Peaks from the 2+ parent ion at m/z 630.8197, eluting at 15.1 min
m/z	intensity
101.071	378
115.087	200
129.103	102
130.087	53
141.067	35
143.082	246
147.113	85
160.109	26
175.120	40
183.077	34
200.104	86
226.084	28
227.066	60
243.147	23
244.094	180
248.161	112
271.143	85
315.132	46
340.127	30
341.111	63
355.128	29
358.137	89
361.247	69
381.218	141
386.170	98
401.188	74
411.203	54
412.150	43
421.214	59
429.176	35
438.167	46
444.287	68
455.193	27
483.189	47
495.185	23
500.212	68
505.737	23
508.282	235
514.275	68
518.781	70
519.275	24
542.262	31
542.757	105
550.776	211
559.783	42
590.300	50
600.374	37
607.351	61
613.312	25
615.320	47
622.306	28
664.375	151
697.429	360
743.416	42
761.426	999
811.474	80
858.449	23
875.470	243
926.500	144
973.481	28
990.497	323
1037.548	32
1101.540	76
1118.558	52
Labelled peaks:
- 147.11: y1
- 248.16: y2
- 361.25: y3
- 508.28: y4
- 607.35: y5
- 664.38: y6
- 761.43: y7
- 381.22: y7^2
- 875.47: y8
- 990.50: y9
- 1118.56: y10
- 559.78: y10^2
- 143.08: b2
- 271.14: b3
- 386.17: b4
- 500.21: b5
- 129.10: y1-18
- 130.09: y1-17
- 444.29: y4-64
- 600.37: y6-64
- 697.43: y7-64
- 743.42: y7-18
- 811.47: y8-64
- 858.45: y8-17
- 926.50: y9-64
- 1101.54: y10-17
- 550.78: y10-18^2
- 483.19: b5-17
- 115.09: a2
- 243.15: a3
- 622.31: prec-17^2
- 200.10: internal AQ
- 244.09: internal QD
- 315.13: internal AQD
- 358.14: internal QDN
- 401.19: internal PGVM(+15.99)
- 429.18: internal AQDN
- 455.19: internal QDNP
- 514.28: internal PGVM(+15.99)L
- 615.32: internal PGVM(+15.99)LT
- 101.07: Imm-Q
Best hit: AAQDNPGVM(+15.99)LTK
Confidence: confident
Lower-ranked matches: none
Modifications: oxidation on M9
Theoretical neutral mass: 1259.6180 Da
Intensity explained: 85%
Cleavages seen: 10 of 11
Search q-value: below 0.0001
From protein: Heterodisulfide reductase subunit A (C3Y92_17695, A0A4P6HU23)

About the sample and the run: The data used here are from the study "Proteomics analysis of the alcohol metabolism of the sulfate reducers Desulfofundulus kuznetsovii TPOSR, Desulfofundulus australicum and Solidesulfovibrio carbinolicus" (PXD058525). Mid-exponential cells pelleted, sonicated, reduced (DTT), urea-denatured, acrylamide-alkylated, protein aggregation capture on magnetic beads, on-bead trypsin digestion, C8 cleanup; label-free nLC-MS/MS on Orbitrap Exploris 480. Cleaved with trypsin. The measurements used Orbitrap Exploris 480 as the mass spectrometer and HCD for fragmentation.